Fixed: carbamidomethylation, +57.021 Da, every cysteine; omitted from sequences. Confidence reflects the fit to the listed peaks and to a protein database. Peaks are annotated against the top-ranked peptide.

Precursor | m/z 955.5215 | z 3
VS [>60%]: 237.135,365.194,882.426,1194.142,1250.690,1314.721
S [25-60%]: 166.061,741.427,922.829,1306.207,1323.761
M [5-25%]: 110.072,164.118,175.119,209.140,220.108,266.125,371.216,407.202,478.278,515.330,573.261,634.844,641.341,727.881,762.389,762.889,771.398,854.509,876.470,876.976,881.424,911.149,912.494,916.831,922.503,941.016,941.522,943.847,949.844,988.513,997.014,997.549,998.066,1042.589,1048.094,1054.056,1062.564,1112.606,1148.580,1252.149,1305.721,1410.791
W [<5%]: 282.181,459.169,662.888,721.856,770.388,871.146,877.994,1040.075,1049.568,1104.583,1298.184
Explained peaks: 175.12: y1, 515.33: y4, 741.43: y6, 371.22: y6^2, 854.51: y7, 1042.59: y9, 1323.76: y12, 1410.79: y13, 941.02: y16^2, 1048.09: y18^2, 1112.61: y19^2, 1194.14: y20^2, 1250.69: y21^2, 1314.72: y22^2, 922.50: y23^3, 237.14: b2, 365.19: b3, 478.28: b4, 641.34: b5, 770.39: b6, 634.84: b10^2, 727.88: b11^2, 771.40: b12^2, 876.47: b14^2, 1062.56: b18^2, 1305.72: y22-18^2, 1306.21: y22-17^2, 762.39: b12-18^2, 762.89: b12-17^2, 997.01: b17-18^2, 1054.06: b18-17^2, 209.14: a2, 949.84: p-17^3, 266.13: int. HQ, 282.18: int. PIA, 110.07: imm. H, 876.98: b14^2 iso1, 922.83: y23^3 iso1, 941.52: y16^2 iso1
Putative peptide: VHQLYETIQRWSPIASTLPELVQR, probability 0.99
Matched intensity: 75% | Precursor neutral mass: 2863.543 Da

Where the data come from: Sample organism: Homo sapiens. The digest was prepared with trypsin. Precursor fragmentation: HCD.